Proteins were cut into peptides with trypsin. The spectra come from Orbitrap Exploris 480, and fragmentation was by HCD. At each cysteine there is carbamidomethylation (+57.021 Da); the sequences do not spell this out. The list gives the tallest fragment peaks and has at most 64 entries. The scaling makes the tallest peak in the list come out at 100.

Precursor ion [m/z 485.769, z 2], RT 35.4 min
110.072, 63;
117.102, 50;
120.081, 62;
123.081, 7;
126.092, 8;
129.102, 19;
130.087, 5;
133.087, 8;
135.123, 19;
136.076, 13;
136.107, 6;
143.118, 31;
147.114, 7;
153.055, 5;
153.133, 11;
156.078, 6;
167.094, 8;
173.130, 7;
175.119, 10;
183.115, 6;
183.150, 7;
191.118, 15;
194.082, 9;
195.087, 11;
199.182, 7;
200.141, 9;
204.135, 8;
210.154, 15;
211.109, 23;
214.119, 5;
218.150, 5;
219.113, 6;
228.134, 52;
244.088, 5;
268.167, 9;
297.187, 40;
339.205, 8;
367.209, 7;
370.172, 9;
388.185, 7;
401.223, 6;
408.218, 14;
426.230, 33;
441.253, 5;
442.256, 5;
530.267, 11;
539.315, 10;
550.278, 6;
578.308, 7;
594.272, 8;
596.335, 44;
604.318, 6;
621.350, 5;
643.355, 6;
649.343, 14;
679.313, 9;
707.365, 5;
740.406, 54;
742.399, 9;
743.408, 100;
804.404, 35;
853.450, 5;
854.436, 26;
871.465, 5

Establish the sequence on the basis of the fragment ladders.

In neutral form, the 2+ precursor at m/z 485.769 has a mass of 969.523 Da.

Start at 19.018 (water plus a proton) and follow the y series from the C-terminus:
y1 153.133: +134.115 = K(+6.02)
y2 210.154: +57.021 = G
y3 297.187: +87.033 = S
y4 426.230: +129.043 = E
y5 539.315: +113.085 = L/I
y6 596.335: +57.020 = G
y7 743.408: +147.073 = F
y8 871.465: +128.057 = Q
What remains between the final y ion and the whole peptide (MH+)? 99.07 = V

The peptide that matches is VQFGIESGK[Label:13C(6)], with a calculated mass of 969.523 Da. The steps do not tell L from I, so the letters chosen there are not shown by the ladders.

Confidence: confident, 99%
Ions assigned: {"y1": 153.133, "y2": 210.154, "y3": 297.187, "y4": 426.230, "y5": 539.315, "y6": 596.335, "y7": 743.408, "y8": 871.465, "b2": 228.134, "y1-H2O": 135.123, "y1-NH3": 136.107, "y4-H2O": 408.218, "y8-H2O": 853.450, "y8-NH3": 854.436, "b2-NH3": 211.109, "a2": 200.141, "imm. F": 120.081}